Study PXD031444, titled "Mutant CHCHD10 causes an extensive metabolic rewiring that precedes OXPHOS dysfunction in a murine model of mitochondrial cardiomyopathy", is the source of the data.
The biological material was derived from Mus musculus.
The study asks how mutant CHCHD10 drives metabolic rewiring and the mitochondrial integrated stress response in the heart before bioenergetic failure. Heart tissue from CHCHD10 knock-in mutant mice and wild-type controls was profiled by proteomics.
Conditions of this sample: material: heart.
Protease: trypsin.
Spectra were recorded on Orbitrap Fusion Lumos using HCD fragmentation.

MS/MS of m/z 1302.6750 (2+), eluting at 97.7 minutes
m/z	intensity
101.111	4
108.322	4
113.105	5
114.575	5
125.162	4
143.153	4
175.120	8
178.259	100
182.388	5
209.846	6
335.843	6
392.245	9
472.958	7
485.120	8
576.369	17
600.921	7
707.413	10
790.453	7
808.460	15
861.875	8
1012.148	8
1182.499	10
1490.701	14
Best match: [TMTpro]-SLAMTPPLPPLPEASVYDMDR
Certainty: 0.90
Mods: a TMTpro tag on the N-terminus
Calculated monoisotopic mass: 2603.3300 Da
Mass error: +2.1 ppm
Intensity explained: 28%
Backbone bonds with an ion: 6 of 20
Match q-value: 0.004
Protein: Sorbin and SH3 domain containing 1 (Sorbs1, A0A5F8MPJ2)
Position in protein: 904-924
Taxon: Mus musculus
Order not fixed by the main ion series: L2-A3, P6-L11, P12-D20
Explained peaks:
* 175.120 = y1
* 392.245 = b1
* 576.369 = b3
* 707.413 = b4
* 790.453 = b5-H2O
* 808.460 = b5
* 1182.499 = y10